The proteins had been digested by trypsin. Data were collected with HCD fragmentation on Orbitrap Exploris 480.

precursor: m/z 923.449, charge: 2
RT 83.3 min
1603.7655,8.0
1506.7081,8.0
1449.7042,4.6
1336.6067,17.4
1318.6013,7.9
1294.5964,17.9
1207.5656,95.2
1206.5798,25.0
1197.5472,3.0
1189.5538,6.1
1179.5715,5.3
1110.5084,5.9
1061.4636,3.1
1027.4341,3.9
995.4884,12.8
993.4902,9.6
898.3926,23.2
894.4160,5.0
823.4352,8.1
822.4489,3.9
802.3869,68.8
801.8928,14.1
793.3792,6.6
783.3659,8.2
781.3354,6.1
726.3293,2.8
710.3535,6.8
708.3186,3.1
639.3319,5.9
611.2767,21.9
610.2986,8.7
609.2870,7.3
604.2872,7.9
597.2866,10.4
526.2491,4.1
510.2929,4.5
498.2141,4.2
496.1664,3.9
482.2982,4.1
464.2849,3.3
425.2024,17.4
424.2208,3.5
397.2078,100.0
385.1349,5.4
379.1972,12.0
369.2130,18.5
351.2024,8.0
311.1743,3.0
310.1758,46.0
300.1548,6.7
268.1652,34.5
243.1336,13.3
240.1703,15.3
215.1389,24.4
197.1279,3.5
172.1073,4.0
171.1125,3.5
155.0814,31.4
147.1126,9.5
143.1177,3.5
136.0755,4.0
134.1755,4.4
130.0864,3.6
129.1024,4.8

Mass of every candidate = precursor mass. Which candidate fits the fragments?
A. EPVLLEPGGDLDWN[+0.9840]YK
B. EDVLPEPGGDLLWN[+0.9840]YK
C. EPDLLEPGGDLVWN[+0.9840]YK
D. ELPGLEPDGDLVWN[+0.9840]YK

ELPGLEPDGDLVWN[+0.9840]YK, option D.

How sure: 99%
Fragment ions: 397.2078 = b4 | 1207.5656 = y10 | 802.3869 = y14 2+ | 310.1758 = y2 | 268.1652 = internal-LPG | 155.0814 = internal-PG | 215.1389 = a2 | 611.2767 = y4 | 369.2130 = a4 | 425.2024 = y3 | 1336.6067 = y11 | 243.1336 = b2 | 995.4884 = y8 | 379.1972 = b4-H2O | 597.2866 = internal-PDGDLV | 147.1126 = y1 | 823.4352 = y6 | 1603.7655 = y14 | 1506.7081 = y13 | 604.2872 = y10 2+ | 1318.6013 = y11-H2O | 609.2870 = internal-PGLEPD | 710.3535 = y5 | 300.1548 = internal-GLE | 793.3792 = y14-H2O 2+ | 1189.5538 = y10-H2O | 1110.5084 = y9 | 639.3319 = b6 | 385.1349 = internal-PDGD | 129.1024 = y1-H2O | 1449.7042 = y12 | 510.2929 = b5 | 482.2982 = a5 | 136.0755 = Y immonium | 130.0864 = y1-NH3 | 143.1177 = internal-GL-CO | 171.1125 = internal-GL